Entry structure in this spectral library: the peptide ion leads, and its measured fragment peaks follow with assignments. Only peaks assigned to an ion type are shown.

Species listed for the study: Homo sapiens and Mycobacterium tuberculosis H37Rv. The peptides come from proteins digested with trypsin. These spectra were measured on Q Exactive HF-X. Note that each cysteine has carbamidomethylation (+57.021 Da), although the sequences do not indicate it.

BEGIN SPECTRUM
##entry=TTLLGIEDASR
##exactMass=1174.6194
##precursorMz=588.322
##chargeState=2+
#Mass, Rel. Int., assignment
102.055, 414, imm. E
175.119, 343, y1
185.092, 262, b2-H2O
203.103, 199, b2
298.176, 464, b3-H2O
316.188, 127, b3
333.189, 133, y3
448.215, 114, y4
577.258, 225, y5
690.342, 136, y6
747.362, 999, y7
860.446, 477, y8
973.527, 244, y9
END SPECTRUM
ID confidence: probable

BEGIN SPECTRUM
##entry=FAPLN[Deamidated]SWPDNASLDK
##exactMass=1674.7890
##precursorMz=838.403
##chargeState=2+
#Mass, Rel. Int., assignment
120.081, 229, imm. F
129.102, 131, y1-H2O
130.086, 49, y1-NH3
147.113, 153, y1
159.092, 83, imm. W
183.149, 652, PL-CO internal
191.118, 156, a2
211.144, 227, PL internal
219.113, 114, b2
262.139, 87, y2
316.165, 99, b3
326.171, 311, PLN[Deamidated] internal
375.224, 62, y3
413.202, 143, PLN[Deamidated]S internal
462.255, 38, y4
533.295, 44, y5
599.283, 78, PLN[Deamidated]SW internal
647.337, 145, y6
680.825, 32, y12++
720.341, 62, y13-H2O++
729.349, 308, y13++
762.364, 54, y7
841.406, 55, y8-H2O
842.393, 35, y8-NH3
859.416, 999, y8
1045.495, 300, y9
1132.526, 259, y10
1247.554, 467, y11
1360.632, 123, y12
END SPECTRUM
ID confidence: secure

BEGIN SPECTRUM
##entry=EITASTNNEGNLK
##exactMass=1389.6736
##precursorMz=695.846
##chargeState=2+
#Mass, Rel. Int., assignment
102.055, 107, a1
129.102, 243, y1-H2O
130.086, 131, y1-NH3
145.097, 190, TA-CO internal
147.113, 224, y1
159.077, 33, AS internal
173.092, 179, TA internal
215.139, 999, a2
225.123, 118, b2-H2O
242.114, 45, TAS-H2O internal
243.134, 292, b2
260.124, 43, TAS internal
326.171, 388, b3-H2O
344.182, 86, b3
374.239, 48, y3
397.207, 95, b4-H2O
431.261, 197, y4
479.732, 32, y9-H2O++
560.304, 82, y5
565.775, 36, y11-H2O++
657.318, 31, y6-NH3
674.347, 131, y6
771.364, 46, y7-NH3
788.390, 204, y7
872.416, 33, y8-NH3
889.438, 321, y8
958.458, 44, y9-H2O
959.445, 81, y9-NH3
976.469, 647, y9
1047.506, 338, y10
1130.545, 49, y11-H2O
1131.524, 39, y11-NH3
1148.554, 457, y11
END SPECTRUM
ID confidence: secure

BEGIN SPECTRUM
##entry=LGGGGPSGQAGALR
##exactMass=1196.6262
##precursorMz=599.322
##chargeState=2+
#Mass, Rel. Int., assignment
101.071, 74, imm. Q
127.087, 107, GP-CO internal
129.066, 209, AG internal
143.118, 237, a2
155.081, 106, GP internal
171.113, 322, b2
175.119, 560, y1
228.134, 203, b3
229.094, 207, GGGG internal
288.202, 112, y2
359.242, 90, y3
416.263, 306, y4
428.736, 678, y9++
457.247, 246, y10++
485.755, 84, y11++
487.298, 410, y5
542.782, 136, y13++
615.357, 240, y6
655.348, 88, y7-NH3
672.380, 457, y7
759.410, 405, y8
839.443, 80, y9-NH3
856.463, 999, y9
913.484, 313, y10
970.501, 211, y11
1027.526, 195, y12
1084.549, 457, y13
END SPECTRUM
ID confidence: secure

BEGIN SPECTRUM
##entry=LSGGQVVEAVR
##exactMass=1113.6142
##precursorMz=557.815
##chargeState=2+
#Mass, Rel. Int., assignment
101.071, 104, imm. Q
102.055, 112, imm. E
115.050, 54, GG internal
145.061, 125, SG internal
173.129, 427, a2
175.119, 289, y1
183.113, 104, b2-H2O
186.088, 113, GQ internal
201.124, 311, b2
202.082, 77, SGG internal
240.134, 142, b3-H2O
243.109, 142, GGQ internal
274.187, 95, y2
330.141, 169, SGGQ internal
345.224, 223, y3
426.199, 117, b5-NH3
474.267, 366, y4
573.335, 913, y5
672.404, 783, y6
800.463, 155, y7
857.484, 241, y8
914.505, 999, y9
983.524, 61, y10-H2O
1001.537, 756, y10
END SPECTRUM
ID confidence: secure